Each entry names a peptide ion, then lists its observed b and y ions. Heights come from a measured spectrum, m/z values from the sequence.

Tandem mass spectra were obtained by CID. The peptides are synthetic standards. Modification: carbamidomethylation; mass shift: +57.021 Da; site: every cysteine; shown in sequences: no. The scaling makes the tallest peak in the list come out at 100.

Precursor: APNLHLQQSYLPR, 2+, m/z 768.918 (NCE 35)
272.172 25 (y2)
283.140 9 (b3)
382.208 5 (y6++)
385.256 28 (y3)
387.716 4 (b7++)
396.224 4 (b4)
446.238 37 (y7++)
495.262 20 (b9++)
502.780 10 (y8++)
533.283 18 (b5)
548.319 21 (y4)
571.309 31 (y9++)
576.793 24 (b10++)
627.851 48 (y10++)
633.336 36 (b11++)
635.351 50 (y5)
646.367 79 (b6)
681.862 32 (b12++)
684.873 70 (y11++)
733.399 97 (y12++)
763.410 11 (y6)
774.426 6 (b7)
891.468 100 (y7)
902.484 35 (b8)
989.516 5 (b9)
1004.552 68 (y8)
1141.611 88 (y9)
1152.580 23 (b10)
1254.695 8 (y10)
1265.664 43 (b11)
1362.716 13 (b12)
1368.738 3 (y11)

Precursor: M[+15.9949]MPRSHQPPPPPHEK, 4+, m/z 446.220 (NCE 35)
147.113 1 (y1)
203.111 18 (y5+++)
207.111 1 (y3++)
235.462 5 (y6+++)
255.637 1 (y4++)
267.813 1 (y7+++)
276.155 3 (y2)
279.083 7 (b2)
295.467 5 (b7+++)
300.164 14 (y8+++)
304.164 13 (y5++)
327.818 25 (b8+++)
342.850 1 (y9+++)
352.690 19 (y6++)
360.169 52 (b9+++)
378.668 12 (b6++)
392.520 19 (b10+++)
401.216 35 (y7++)
413.214 12 (y3)
417.547 3 (y11+++)
424.871 7 (b11+++)
449.743 5 (y8++)
469.581 2 (y12+++)
491.223 76 (b8++)
501.932 62 (y13+++)
510.267 100 (y4)
513.772 2 (y9++)
539.750 85 (b9++)
545.612 11 (y14+++)
545.922 11 (b14+++)
582.301 1 (y10++)
588.276 17 (b10++)
607.320 62 (y5)
619.269 1 (b5)
636.802 1 (b11++)
685.329 1 (b12++)
704.373 21 (y6)
752.394 2 (y13++)
753.858 1 (b13++)
756.328 15 (b6)
801.425 5 (y7)
818.380 1 (b14++)
884.387 3 (b7)
898.478 2 (y8)
981.439 1 (b8)

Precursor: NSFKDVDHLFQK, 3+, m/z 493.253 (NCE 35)
147.113 4 (y1)
202.082 6 (b2)
239.126 1 (b4++)
268.166 1 (y4++)
275.171 2 (y2)
336.695 38 (y5++)
346.174 1 (b6++)
349.151 7 (b3)
394.208 7 (y6++)
422.240 31 (y3)
443.743 100 (y7++)
472.217 25 (b8++)
477.246 2 (b4)
501.256 13 (y8++)
528.759 13 (b9++)
535.324 33 (y4)
565.304 32 (y9++)
592.273 38 (b5)
602.293 6 (b10++)
638.838 79 (y10++)
666.323 33 (b11++)
672.383 13 (y5)
682.354 41 (y11++)
691.341 3 (b6)
787.410 5 (y6)
806.368 15 (b7)
886.478 2 (y7)
943.427 3 (b8)
1001.505 4 (y8)
1056.511 1 (b9)
1129.600 1 (y9)
1203.579 1 (b10)

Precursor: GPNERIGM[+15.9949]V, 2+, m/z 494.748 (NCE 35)
155.081 3 (b2)
265.122 12 (y2)
269.124 3 (b3)
296.168 1 (y5++)
322.143 22 (y3)
334.180 1 (b6++)
360.689 1 (y6++)
362.690 1 (b7++)
398.167 8 (b4)
417.711 7 (y7++)
435.227 25 (y4)
436.208 100 (b8++)
466.237 20 (y8++)
554.268 41 (b5)
591.328 24 (y5)
667.352 50 (b6)
720.371 22 (y6)
724.374 19 (b7)
834.414 24 (y7)
871.409 5 (b8)
931.467 1 (y8)

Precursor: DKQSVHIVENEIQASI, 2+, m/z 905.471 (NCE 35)
290.171 1 (y3)
372.188 2 (b3)
418.230 7 (y4)
454.253 1 (b8++)
459.220 1 (b4)
518.775 1 (b9++)
531.314 3 (y5)
558.288 10 (b5)
575.796 1 (b10++)
626.830 2 (y11++)
640.318 8 (b11++)
660.356 2 (y6)
676.364 2 (y12++)
695.347 16 (b6)
696.859 11 (b12++)
760.889 53 (b13++)
774.399 13 (y7)
783.910 7 (y14++)
796.407 100 (b14++)
808.431 41 (b7)
839.923 86 (b15++)
847.957 13 (y15++)
907.500 4 (b8)
1002.510 12 (y9)
1036.542 19 (b9)
1115.594 3 (y10)
1150.585 10 (b10)
1252.653 25 (y11)
1279.628 14 (b11)
1351.722 2 (y12)
1392.712 36 (b12)
1438.754 3 (y13)
1520.770 4 (b13)
1566.812 1 (y14)
1591.807 1 (b14)
1678.839 1 (b15)

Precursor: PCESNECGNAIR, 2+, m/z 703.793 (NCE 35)
258.091 30 (b2)
288.203 12 (y2)
345.671 1 (y6++)
359.240 19 (y3)
387.133 26 (b3)
410.193 1 (y7++)
467.214 1 (y8++)
473.283 9 (y4)
474.165 13 (b4)
510.730 1 (y9++)
530.305 43 (y5)
575.251 1 (y10++)
588.208 11 (b5)
655.267 31 (y11++)
690.335 84 (y6)
717.251 12 (b6)
819.378 40 (y7)
877.281 6 (b7)
933.421 40 (y8)
934.303 10 (b8)
1020.453 90 (y9)
1048.346 6 (b9)
1119.383 6 (b10)
1149.495 100 (y10)
1232.467 13 (b11)
1309.526 18 (y11)

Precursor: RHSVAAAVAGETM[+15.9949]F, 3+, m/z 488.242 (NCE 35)
166.086 11 (y1)
240.638 1 (b4++)
276.156 1 (b5++)
294.167 1 (b2)
311.675 4 (b6++)
313.122 4 (y2)
347.193 20 (b7++)
381.199 1 (b3)
396.727 38 (b8++)
414.169 6 (y3)
432.246 93 (b9++)
460.757 10 (b10++)
525.278 11 (b11++)
543.212 2 (y4)
551.305 1 (b5)
575.802 12 (b12++)
600.233 34 (y5)
622.342 2 (b6)
649.320 100 (b13++)
671.271 15 (y6)
693.379 6 (b7)
770.339 3 (y7)
792.448 2 (b8)
841.376 1 (y8)
863.485 1 (b9)
912.413 1 (y9)
983.450 1 (y10)

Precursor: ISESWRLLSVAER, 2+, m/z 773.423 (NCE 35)
304.162 3 (y2)
330.166 1 (b3)
375.199 6 (y3)
380.193 1 (b6++)
394.237 1 (y7++)
417.198 1 (b4)
472.288 4 (y8++)
474.267 6 (y4)
493.277 1 (b8++)
536.793 1 (b9++)
561.299 26 (y5)
565.327 5 (y9++)
586.327 1 (b10++)
603.277 1 (b5)
608.844 100 (y10++)
673.365 5 (y11++)
674.383 28 (y6)
686.367 1 (b12++)
716.881 7 (y12++)
759.378 12 (b6)
787.467 36 (y7)
872.462 6 (b7)
943.568 2 (y8)
985.547 14 (b8)
1072.579 7 (b9)
1129.648 2 (y9)
1171.647 13 (b10)
1216.680 1 (y10)
1242.684 13 (b11)
1345.722 1 (y11)
1371.727 36 (b12)

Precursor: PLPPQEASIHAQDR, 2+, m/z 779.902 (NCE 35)
290.146 1 (y2)
308.197 1 (b3)
405.250 1 (b4)
413.712 1 (y7++)
418.204 1 (y3)
449.230 1 (y8++)
489.242 1 (y4)
533.308 1 (b5)
571.304 1 (b11++)
626.300 2 (y5)
626.307 2 (y11++)
635.333 1 (b12++)
662.351 1 (b6)
674.834 100 (y12++)
731.376 2 (y13++)
733.388 1 (b7)
739.385 1 (y6)
820.420 1 (b8)
826.417 1 (y7)
897.454 1 (y8)
933.504 1 (b9)
1026.496 1 (y9)
1070.563 1 (b10)
1141.600 1 (b11)
1154.555 1 (y10)
1251.608 2 (y11)
1269.659 1 (b12)
1348.660 2 (y12)
1384.686 1 (b13)

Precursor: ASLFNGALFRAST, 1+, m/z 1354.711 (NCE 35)
419.229 2 (b4)
434.236 3 (y4)
533.272 2 (b5)
581.304 10 (y5)
590.293 2 (b6)
661.330 2 (b7)
694.388 7 (y6)
765.425 10 (y7)
774.414 1 (b8)
822.447 28 (y8)
921.483 6 (b9)
936.490 13 (y9)
1077.584 100 (b10)
1083.558 8 (y10)
1148.621 19 (b11)
1196.642 17 (y11)
1235.653 91 (b12)

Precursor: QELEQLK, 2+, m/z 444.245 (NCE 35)
147.113 18 (y1)
258.108 13 (b2)
259.153 2 (y4++)
260.197 35 (y2)
315.695 39 (y5++)
371.193 21 (b3)
380.216 1 (y6++)
388.255 97 (y3)
500.235 12 (b4)
517.298 100 (y4)
628.294 1 (b5)
630.382 56 (y5)
741.378 4 (b6)
759.425 3 (y6)